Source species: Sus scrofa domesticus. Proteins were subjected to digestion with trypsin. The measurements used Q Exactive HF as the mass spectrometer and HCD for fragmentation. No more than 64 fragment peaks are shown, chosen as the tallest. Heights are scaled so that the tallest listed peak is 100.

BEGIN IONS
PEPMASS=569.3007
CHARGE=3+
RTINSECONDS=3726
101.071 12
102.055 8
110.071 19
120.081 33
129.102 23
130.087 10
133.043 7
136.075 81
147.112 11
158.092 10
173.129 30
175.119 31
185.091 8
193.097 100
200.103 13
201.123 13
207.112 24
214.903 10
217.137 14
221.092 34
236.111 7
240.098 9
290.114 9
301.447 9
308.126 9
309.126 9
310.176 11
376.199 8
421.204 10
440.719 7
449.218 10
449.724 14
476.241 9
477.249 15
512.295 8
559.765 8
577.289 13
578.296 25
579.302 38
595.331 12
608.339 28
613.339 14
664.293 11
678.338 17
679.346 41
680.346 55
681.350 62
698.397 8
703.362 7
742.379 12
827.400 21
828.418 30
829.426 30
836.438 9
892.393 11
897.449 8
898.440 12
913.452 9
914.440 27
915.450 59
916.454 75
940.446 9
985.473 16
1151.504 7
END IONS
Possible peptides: {"LRNAGTEQDLGIQYK": "near certain"}
Mods: none
Error: +0.5 ppm
Backbone bonds with an ion: 9 of 14
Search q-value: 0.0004
Measured neutral mass: 1704.880 Da
Order taken from the database: L1-G5, I12-Q13
What each peak is: 147.112 y1+, 310.176 y2+, 608.339 y5+, 836.438 y7+, 512.295 b5+, 613.339 b6+, 742.379 b7+, 985.473 b9+, 578.296 b11++, 129.102 y1-H2O+, 130.087 y1-NH3+, 421.204 y3-NH3+, 595.331 b6-H2O+, 101.071 immonium Q, 102.055 immonium E, 136.075 immonium Y